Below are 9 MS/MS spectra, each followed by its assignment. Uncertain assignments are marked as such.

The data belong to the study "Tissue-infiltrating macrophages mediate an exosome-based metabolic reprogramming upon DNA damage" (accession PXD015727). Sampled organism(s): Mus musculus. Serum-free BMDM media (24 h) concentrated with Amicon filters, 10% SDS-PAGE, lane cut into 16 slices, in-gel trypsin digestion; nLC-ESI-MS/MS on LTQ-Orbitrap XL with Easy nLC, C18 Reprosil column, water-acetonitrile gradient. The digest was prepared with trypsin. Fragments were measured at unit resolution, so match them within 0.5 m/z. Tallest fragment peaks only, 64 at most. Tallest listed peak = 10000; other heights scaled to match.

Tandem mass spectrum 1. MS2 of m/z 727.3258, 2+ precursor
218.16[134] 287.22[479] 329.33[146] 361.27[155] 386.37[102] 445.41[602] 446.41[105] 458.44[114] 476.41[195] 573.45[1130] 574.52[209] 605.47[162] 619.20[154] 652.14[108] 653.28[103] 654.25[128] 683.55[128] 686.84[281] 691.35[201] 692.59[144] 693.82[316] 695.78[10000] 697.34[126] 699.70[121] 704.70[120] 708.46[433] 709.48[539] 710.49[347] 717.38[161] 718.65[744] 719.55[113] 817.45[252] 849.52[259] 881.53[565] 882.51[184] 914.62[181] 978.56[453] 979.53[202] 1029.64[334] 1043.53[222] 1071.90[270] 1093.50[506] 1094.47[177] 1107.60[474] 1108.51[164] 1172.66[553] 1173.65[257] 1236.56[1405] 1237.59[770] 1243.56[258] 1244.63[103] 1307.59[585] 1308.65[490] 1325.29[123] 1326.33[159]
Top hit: (cam)-FRPDM(ox)EEEEAK
Estimated probability: 70%
Could also be: none of these 30%
Peak identities:
476.41 y4+
573.45 b4+
574.52 b4+ isotope
718.65 precursor-H2O++
849.52 b6+
881.53 y7+
882.51 y7+ isotope
1093.50 y9+
1094.47 y9+ isotope
1107.60 b8+
1108.51 b8+ isotope
1236.56 b9+
1237.59 b9+ isotope
1307.59 b10+
1308.65 b10+ isotope

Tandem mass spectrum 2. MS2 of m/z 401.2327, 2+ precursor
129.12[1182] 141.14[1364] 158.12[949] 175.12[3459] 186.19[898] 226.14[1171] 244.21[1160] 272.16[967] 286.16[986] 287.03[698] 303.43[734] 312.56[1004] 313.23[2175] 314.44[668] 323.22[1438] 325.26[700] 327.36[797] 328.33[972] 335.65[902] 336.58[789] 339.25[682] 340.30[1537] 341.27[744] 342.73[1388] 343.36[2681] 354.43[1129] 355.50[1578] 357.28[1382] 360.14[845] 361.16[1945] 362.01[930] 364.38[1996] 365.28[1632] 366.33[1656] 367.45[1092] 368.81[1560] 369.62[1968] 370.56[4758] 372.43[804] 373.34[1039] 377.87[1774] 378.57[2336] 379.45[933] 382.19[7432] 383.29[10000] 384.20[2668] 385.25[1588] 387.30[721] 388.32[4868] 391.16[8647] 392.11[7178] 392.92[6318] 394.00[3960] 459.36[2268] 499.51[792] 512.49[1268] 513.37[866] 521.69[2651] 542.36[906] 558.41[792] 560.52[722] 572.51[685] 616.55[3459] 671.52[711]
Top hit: unidentified

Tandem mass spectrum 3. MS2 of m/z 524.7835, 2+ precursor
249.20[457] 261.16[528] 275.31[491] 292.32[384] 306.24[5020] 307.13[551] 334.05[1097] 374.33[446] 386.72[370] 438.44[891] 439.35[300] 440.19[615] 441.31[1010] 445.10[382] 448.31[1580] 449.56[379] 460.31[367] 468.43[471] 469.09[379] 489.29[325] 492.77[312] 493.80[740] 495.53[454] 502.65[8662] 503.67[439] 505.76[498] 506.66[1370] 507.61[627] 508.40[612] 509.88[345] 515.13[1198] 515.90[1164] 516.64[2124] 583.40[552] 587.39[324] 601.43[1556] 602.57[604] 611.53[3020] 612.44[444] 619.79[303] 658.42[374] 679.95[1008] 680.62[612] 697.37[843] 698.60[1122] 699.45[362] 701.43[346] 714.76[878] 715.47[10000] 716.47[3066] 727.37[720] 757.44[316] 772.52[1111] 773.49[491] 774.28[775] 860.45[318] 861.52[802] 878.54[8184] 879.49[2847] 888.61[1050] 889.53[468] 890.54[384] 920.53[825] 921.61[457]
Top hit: (cam)-IYNYYKK
Estimated probability: 85%
Could also be: none of these 15%
Calculated monoisotopic mass: 1047.5389 Da
Precursor mass error: +12.9 ppm
Residues the ladder does not order: none
Peak identities:
275.31 y2+
306.24 a2+
334.05 b2+
438.44 y3+
439.35 y3+ isotope
448.31 b3+
601.43 y4+
602.57 y4+ isotope
611.53 b4+
612.44 b4+ isotope
715.47 y5+
716.47 y5+ isotope
757.44 b5-NH3+
861.52 y6-NH3+
878.54 y6+
879.49 y6+ isotope

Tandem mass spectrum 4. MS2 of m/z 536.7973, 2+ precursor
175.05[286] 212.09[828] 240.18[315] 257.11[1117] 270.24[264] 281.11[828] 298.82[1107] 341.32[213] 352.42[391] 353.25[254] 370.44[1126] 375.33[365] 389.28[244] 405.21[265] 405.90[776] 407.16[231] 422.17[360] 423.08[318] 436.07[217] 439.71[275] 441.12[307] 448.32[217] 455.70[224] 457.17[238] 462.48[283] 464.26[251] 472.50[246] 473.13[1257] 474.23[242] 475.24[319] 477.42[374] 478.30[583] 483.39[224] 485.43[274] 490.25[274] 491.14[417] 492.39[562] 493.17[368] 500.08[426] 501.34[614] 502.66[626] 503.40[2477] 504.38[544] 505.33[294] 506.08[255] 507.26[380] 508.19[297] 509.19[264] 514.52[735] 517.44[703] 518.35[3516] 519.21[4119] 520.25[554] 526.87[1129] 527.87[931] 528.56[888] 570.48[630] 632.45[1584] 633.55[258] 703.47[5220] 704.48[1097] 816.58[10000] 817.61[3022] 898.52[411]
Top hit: (cam)-AKLAEQAER
Estimated probability: 60%
Could also be: AK(cam)LAEQAER 10%; none of these 30%
Peak identities for the leading candidate:
240.18 b2-NH3+
257.11 b2+
370.44 b3+
375.33 y3+
473.13 y8++
485.43 y4-H2O+
503.40 y4+
504.38 y4+ isotope
570.48 b5+
632.45 y5+
633.55 y5+ isotope
703.47 y6+
704.48 y6+ isotope
816.58 y7+
817.61 y7+ isotope
898.52 b8+

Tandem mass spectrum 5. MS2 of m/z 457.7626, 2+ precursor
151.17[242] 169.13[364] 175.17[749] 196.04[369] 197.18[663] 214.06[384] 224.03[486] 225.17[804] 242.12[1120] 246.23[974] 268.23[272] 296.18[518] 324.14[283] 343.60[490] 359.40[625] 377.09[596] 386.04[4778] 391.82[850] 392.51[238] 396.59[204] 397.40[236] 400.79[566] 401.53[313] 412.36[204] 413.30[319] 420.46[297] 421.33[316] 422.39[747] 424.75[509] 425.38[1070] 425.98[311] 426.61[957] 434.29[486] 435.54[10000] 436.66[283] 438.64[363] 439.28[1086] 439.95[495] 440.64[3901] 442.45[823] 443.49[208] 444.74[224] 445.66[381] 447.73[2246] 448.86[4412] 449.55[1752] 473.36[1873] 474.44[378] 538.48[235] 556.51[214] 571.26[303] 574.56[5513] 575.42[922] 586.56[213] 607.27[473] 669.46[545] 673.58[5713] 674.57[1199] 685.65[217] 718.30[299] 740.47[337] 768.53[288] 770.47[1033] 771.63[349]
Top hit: (cam)-SPVTNIAR
Estimated probability: 80%
Could also be: none of these 20%
Peak identities:
175.17 y1+
225.17 b2-NH3+
242.12 b2+
246.23 y2+
359.40 y3+
386.04 y7++
442.45 b4+
443.49 b4+ isotope
448.86 precursor-H2O++
473.36 y4+
474.44 y4+ isotope
574.56 y5+
575.42 y5+ isotope
669.46 b6+
673.58 y6+
674.57 y6+ isotope
740.47 b7+
770.47 y7+
771.63 y7+ isotope

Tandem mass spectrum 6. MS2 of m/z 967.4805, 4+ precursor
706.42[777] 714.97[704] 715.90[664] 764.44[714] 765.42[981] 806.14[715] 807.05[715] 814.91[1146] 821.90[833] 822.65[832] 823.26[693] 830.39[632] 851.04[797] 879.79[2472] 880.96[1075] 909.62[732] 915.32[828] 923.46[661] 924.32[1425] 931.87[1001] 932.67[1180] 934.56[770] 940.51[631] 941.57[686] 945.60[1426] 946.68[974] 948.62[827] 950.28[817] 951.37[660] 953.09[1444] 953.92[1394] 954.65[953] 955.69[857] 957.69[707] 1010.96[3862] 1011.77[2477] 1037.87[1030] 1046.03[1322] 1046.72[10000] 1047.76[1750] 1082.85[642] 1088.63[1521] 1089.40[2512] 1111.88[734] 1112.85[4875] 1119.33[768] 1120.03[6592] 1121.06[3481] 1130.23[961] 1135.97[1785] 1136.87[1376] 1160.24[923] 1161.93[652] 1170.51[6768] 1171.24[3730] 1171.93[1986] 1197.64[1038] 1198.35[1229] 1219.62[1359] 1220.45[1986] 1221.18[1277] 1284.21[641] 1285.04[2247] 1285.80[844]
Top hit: FENAAAGNKPEAVEVTFADFDGVLYHISNPN(deam)GDKTK
Estimated probability: 50%
Could also be: FENAAAGNKPEAVEVTFADFDGVLYHISN(deam)PNGDKTK 10%; none of these 40%
Peak identities for the leading candidate:
714.97 b14++
764.44 b15++
814.91 b16++
924.32 b18++
1010.96 y18++
1046.72 y19++
1112.85 b21++
1120.03 y20++
1170.51 y21++
1220.45 y22++

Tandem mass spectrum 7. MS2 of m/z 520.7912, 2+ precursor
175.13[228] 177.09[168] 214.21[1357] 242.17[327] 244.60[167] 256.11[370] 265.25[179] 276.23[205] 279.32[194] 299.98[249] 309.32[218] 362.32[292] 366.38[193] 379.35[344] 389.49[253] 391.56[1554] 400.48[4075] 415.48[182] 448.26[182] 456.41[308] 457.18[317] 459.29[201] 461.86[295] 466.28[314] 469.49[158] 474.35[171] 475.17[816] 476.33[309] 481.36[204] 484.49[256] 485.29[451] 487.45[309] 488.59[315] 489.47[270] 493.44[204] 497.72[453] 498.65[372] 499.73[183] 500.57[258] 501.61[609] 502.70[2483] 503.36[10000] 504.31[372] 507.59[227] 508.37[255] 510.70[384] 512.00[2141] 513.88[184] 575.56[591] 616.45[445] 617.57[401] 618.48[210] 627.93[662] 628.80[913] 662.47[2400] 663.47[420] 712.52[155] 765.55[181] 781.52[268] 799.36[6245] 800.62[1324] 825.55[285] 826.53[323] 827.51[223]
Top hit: (cam)-AIHSWLTR
Estimated probability: 55%
Could also be: none of these 45%
Peak identities:
175.13 y1+
214.21 a2+
242.17 b2+
276.23 y2+
379.35 b3+
389.49 y3+
391.56 y6-H2O++
400.48 y6++
466.28 b4+
512.00 precursor-H2O++
575.56 y4+
662.47 y5+
663.47 y5+ isotope
765.55 b6+
781.52 y6-H2O+
799.36 y6+

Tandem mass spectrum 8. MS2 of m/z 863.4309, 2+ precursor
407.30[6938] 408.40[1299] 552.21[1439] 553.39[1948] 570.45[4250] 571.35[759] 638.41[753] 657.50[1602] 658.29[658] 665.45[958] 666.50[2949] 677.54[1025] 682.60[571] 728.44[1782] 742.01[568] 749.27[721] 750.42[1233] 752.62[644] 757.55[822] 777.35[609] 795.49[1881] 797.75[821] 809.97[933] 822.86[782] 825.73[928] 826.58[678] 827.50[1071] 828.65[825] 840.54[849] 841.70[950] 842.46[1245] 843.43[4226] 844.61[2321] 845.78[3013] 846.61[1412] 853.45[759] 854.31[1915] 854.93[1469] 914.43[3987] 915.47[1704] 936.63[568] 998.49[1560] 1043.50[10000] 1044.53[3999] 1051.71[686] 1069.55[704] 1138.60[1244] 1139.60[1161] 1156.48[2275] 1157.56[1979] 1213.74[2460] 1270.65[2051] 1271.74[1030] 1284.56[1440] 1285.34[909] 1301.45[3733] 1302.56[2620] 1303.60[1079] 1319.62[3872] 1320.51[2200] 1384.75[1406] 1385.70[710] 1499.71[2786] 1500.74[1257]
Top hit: IIDNGGIEADASYPYK
Estimated probability: 99%
Calculated monoisotopic mass: 1724.8257 Da
Precursor mass error: +12.5 ppm
Termini: one end was not made by the enzyme
Residues the ladder does not order: G6-I7, S12-Y13, P14-K16
Peak identities:
407.30 y3+
408.40 y3+ isotope
553.39 b6-NH3+ or y4-NH3+
570.45 y4+ or b6+
657.50 y5+
665.45 b7-H2O+
666.50 b7-NH3+
728.44 y6+
750.42 y14++
795.49 b8-NH3+
843.43 y7+
844.61 y7+ isotope
854.31 precursor-H2O++
914.43 y8+
915.47 y8+ isotope
998.49 b10+
1043.50 y9+
1044.53 y9+ isotope
1051.71 b11-H2O+
1069.55 b11+
1138.60 b12-H2O+ or y10-H2O+
1156.48 y10+ or b12+
1213.74 y11+
1270.65 y12+
1271.74 y12+ isotope
1319.62 b13+
1320.51 b13+ isotope
1384.75 y13+
1385.70 y13+ isotope
1499.71 y14+
1500.74 y14+ isotope

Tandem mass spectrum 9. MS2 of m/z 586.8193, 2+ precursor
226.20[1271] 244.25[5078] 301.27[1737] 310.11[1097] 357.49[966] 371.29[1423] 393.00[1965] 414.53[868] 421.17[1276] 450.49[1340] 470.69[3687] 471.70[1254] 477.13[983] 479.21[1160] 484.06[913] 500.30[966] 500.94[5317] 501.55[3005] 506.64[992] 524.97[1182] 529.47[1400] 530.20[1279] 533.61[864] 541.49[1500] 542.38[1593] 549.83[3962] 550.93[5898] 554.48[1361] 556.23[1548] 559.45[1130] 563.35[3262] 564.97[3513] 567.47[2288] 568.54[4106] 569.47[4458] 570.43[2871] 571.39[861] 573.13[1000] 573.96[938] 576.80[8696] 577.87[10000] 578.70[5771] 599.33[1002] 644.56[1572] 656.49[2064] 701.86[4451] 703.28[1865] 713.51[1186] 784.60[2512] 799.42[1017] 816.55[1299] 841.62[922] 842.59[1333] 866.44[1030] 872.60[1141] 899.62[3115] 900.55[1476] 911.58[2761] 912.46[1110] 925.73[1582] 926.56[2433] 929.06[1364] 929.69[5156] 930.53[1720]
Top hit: (cam)-DTDGKELLPK
Estimated probability: 60%
Could also be: D(cam)TDGKELLPK 10%; none of these 30%
Peak identities for the leading candidate:
226.20 y2-H2O+
244.25 y2+
357.49 y3+
371.29 b3-H2O+
393.00 y7++
450.49 y8++
470.69 y4+
471.70 y4+ isotope
500.94 y9++
556.23 b5-H2O+
577.87 precursor-H2O++
599.33 y5+
703.28 b6+
784.60 y7+
799.42 b7-NH3+
816.55 b7+
899.62 y8+
900.55 y8+ isotope
911.58 b8-H2O+
912.46 b8-H2O+ isotope
929.69 b8+
930.53 b8+ isotope